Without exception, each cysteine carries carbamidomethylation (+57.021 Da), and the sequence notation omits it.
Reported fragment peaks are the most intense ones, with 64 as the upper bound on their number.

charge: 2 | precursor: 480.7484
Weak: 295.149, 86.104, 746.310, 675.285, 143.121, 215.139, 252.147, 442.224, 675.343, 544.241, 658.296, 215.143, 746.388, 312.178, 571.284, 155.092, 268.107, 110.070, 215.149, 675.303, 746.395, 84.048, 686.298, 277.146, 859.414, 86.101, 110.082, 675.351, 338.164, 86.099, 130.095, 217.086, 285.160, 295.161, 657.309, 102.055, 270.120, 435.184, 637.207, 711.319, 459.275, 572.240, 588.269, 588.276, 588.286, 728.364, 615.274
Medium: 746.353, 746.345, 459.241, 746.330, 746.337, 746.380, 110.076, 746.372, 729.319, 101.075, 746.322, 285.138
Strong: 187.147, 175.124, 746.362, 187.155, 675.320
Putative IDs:
1. TLASEFHR - firm, 99%
PTMs: none; Formula: C42H65N13O13; Precursor mass error: -0.2 ppm; Share of listed intensity explained: 21%; Protein match: Arginine--tRNA ligase (argS, P56128); Protein positions: 488-495
Assigned peaks: 102.055 imm. E | 110.070 imm. H | 215.139 b2 | 295.149 y2-NH3 | 312.178 y2 | 338.164 y5^2+ | 435.184 int. ASEF | 442.224 y3-NH3 | 459.241 y3 | 588.286 y4 | 657.309 y5-H2O | 658.296 y5-NH3 | 675.320 y5 | 746.362 y6

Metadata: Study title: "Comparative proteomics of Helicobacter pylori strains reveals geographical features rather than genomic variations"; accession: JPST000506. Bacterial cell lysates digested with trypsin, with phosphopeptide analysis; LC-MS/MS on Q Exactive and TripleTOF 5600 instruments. Sample conditions: organism: Helicobacter pylori. The peptides result from digestion with trypsin.